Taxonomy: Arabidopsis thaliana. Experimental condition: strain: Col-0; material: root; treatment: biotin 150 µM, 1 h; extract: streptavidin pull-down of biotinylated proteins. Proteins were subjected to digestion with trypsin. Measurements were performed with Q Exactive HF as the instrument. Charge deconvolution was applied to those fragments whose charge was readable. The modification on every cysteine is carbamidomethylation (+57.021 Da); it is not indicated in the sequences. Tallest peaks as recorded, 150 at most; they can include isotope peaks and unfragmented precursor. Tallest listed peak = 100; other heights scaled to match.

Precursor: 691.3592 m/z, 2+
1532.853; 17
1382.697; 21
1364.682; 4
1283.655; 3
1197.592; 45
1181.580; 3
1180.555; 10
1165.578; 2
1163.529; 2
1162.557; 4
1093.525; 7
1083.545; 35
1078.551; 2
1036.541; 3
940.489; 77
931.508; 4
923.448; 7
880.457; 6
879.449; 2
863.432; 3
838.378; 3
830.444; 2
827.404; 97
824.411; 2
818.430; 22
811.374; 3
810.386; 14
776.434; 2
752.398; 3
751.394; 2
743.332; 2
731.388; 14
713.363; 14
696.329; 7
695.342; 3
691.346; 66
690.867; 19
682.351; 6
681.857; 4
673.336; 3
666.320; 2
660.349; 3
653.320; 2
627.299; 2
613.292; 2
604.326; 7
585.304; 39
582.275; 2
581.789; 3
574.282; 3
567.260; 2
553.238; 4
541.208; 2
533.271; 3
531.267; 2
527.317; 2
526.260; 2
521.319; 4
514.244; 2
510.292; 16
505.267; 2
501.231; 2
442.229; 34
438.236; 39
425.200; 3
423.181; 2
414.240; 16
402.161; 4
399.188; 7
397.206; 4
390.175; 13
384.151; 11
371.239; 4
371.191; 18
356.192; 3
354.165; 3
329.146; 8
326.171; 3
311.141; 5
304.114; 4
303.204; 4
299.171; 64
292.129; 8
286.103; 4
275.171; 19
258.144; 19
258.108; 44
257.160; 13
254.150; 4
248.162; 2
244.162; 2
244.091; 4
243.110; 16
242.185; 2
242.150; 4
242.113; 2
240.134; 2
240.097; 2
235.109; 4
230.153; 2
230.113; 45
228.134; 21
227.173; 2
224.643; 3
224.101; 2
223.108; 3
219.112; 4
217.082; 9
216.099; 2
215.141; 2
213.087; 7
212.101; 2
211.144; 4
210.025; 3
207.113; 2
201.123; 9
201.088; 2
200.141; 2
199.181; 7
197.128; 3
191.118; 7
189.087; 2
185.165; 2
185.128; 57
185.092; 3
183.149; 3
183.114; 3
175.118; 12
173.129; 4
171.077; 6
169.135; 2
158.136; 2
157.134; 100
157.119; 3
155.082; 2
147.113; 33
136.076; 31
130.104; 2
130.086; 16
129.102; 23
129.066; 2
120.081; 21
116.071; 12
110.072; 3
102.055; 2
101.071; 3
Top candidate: ALNE[Methyl]INQFYQK (0.90)
Chemical formula: C63H96N16O19; Theoretical neutral mass: 1380.7038 Da; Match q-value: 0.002; Source protein: Alpha-S2-casein (CSN1S2, P02663); Position in protein: 96-106; Stretches of unproven order: A1-L2
Matched peaks:
mz,ion
101.071,immonium Q
120.081,immonium F
129.102,y1-H2O
130.086,y1-NH3
130.104,y1-H2O isotope
136.076,immonium Y
147.113,y1
157.134,a2
158.136,a2 isotope
185.128,b2
200.141,int(LN-CO)
228.134,int(LN)
230.113,int(NE[Methyl]-CO)
240.097,int(NE[Methyl]-H2O)
243.110,int(NQ)
257.160,y2-H2O
258.108,int(NE[Methyl])
258.144,y2-NH3
275.171,y2
292.129,int(YQ)
299.171,b3
311.141,int(FY)
356.192,int(INQ)
371.191,int(LNE[Methyl])
390.175,int(NQF)
425.200,b4-NH3
438.236,y3
442.229,b4
533.271,y8-H2O(2+)
553.238,int(NQFY)
567.260,int(QFYQ)
585.304,y4
682.351,p-H2O(2+)
696.329,y5-NH3
713.363,y5
810.386,y6-NH3
827.404,y6
940.489,y7
1083.545,y8
1180.555,y9-NH3
1197.592,y9